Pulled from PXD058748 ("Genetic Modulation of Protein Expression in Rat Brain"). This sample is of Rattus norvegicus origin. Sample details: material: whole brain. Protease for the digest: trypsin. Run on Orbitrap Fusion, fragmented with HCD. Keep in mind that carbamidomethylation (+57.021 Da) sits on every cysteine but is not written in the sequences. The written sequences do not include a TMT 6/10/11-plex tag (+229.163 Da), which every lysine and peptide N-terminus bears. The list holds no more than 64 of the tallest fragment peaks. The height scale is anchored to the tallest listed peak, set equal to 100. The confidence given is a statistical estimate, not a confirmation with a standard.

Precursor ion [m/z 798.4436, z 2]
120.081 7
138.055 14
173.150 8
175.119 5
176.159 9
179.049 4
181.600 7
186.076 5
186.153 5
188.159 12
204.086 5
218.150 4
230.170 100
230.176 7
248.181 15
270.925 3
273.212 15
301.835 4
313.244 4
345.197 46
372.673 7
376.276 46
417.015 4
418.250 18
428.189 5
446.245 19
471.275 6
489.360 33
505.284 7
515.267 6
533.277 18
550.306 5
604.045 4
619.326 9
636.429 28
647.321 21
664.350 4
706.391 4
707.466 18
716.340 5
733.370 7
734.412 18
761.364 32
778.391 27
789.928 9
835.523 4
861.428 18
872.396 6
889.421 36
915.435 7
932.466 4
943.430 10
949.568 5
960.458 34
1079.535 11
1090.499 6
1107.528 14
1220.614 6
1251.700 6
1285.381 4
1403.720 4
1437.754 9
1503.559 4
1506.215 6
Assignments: 120.081 -> imm. F; 230.170 -> intact tag; 345.197 -> b1; 376.276 -> y1; 418.250 -> a2; 428.189 -> internal NNQA; 446.245 -> b2; 489.360 -> y2; 505.284 -> a3; 515.267 -> b3-H2O; 533.277 -> b3; 619.326 -> a4; 636.429 -> y3; 647.321 -> b4; 707.466 -> y4; 733.370 -> a5; 761.364 -> b5; 789.928 -> prec-NH3 2+; 835.523 -> y5; 861.428 -> a6; 872.396 -> b6-NH3; 889.421 -> b6; 932.466 -> a7; 943.430 -> b7-NH3; 949.568 -> y6; 960.458 -> b7; 1079.535 -> a8; 1090.499 -> b8-NH3; 1107.528 -> b8; 1220.614 -> b9; 1251.700 -> y9
Leading candidate: DTSNNQAFLK (prob. 99%)
PTMs: only the fixed ones
Elemental formula: C64[13C]8H116N16[15N]2O22
Calculated mass: 1594.8721 Da
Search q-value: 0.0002